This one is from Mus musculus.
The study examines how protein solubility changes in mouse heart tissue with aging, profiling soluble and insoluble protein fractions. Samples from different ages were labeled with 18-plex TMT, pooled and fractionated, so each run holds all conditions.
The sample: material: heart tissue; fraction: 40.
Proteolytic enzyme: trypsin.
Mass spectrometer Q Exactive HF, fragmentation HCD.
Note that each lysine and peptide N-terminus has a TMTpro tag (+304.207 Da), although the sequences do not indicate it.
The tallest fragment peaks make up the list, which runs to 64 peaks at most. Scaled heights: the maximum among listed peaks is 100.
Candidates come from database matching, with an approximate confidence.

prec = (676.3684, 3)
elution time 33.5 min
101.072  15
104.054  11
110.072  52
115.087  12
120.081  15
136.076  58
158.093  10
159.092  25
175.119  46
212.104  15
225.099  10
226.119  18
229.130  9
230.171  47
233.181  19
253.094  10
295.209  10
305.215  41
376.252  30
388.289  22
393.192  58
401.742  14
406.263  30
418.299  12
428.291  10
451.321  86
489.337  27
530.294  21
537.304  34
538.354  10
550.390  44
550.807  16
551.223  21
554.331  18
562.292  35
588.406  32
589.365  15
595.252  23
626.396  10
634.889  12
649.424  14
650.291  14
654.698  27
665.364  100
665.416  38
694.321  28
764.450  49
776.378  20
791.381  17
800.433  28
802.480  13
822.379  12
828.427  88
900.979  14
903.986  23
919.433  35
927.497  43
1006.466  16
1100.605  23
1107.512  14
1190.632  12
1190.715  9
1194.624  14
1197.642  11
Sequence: TMQYVPNSHDVK
Confidence in the match: 99%
Molecular formula: C77[13C]14H145N19[15N]4O26S
Calculated mass: 2026.0803 Da
Backbone bonds with an ion: 9 of 11
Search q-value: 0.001
Neutral mass: 2026.083 Da
Ions assigned: {"101.072": "Imm-Q", "104.054": "Imm-M", "110.072": "Imm-H", "136.076": "Imm-Y", "305.215": "cleaved tag", "401.742": "y4++", "406.263": "b1", "451.321": "y1", "537.304": "b2", "550.390": "y2", "550.807": "y7++", "551.223": "int PNSHD", "650.291": "int PNSHDV", "665.364": "b3", "665.416": "y3", "800.433": "a4", "802.480": "y4", "828.427": "b4", "927.497": "b5", "1100.605": "y7"}